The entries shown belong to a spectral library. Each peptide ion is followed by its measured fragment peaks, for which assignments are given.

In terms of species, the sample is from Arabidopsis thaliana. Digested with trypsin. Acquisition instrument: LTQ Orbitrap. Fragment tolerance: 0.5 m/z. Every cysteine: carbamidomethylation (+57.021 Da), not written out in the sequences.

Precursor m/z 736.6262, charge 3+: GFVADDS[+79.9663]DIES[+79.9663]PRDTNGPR
231.1 4
390.3 5
456.8 14 y8^2+
457.5 6
491.4 5 y9-H3PO4^2+
540.5 29 y9^2+
544.5 4
595.9 11 y10-H2O^2+
604.9 6 y10^2+
636.0 24
638.4 10
639.5 6
661.5 6 y11^2+
668.9 71 y17^3+
670.6 9
672.3 6
687.1 10
688.4 4 b12-H2O^2+
697.3 6 b12^2+
698.0 20
698.7 9
703.6 51 p-H3PO4^3+
704.4 33
706.3 5
707.4 12
710.3 12
711.6 11
712.9 18
714.6 8
716.8 5
718.7 12 y12^2+
720.8 17
723.0 5
724.1 4
724.9 9
753.6 13 y13-H3PO4^2+
802.2 12 y13^2+
803.1 12
808.1 4
810.8 13 y14-H3PO4^2+
811.6 13
819.7 14
849.1 5
852.2 6
853.0 5
859.8 17 y14^2+
860.5 12
867.2 5
868.7 31 y15-H3PO4^2+
869.5 7
894.9 5
895.7 9
903.9 44 y16-H3PO4^2+
904.6 43
908.2 8
909.0 9
917.6 93 y15^2+
918.4 12
944.0 10 y16-H2O^2+
944.8 9
952.8 88 y16^2+
953.5 100
1002.7 27 y17^2+
1079.6 4 y9
ID confidence: almost certain